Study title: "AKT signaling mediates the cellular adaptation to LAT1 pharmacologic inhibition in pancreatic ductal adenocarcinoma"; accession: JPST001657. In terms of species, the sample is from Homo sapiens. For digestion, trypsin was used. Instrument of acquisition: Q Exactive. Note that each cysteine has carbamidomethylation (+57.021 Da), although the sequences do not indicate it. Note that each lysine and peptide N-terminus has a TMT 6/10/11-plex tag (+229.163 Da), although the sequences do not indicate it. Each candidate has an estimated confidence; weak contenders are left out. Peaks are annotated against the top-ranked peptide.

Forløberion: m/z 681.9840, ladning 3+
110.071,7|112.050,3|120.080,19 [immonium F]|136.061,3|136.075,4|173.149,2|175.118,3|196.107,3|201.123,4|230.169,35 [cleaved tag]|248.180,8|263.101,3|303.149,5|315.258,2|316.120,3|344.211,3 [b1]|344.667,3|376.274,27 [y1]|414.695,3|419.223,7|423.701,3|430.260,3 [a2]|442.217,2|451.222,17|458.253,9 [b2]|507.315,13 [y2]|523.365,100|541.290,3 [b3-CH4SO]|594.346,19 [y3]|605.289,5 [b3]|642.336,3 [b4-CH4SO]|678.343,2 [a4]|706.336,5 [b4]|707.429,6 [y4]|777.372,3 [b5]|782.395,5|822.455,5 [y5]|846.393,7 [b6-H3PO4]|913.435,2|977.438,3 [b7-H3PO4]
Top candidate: NNM[+15.9949]TAS[+79.9663]MFDLSMK (98%)
Theoretical neutral mass: 2042.9282 Da
Precursor mass error: +1.0 ppm
Matched intensity: 47%
Observed mass: 2042.930 Da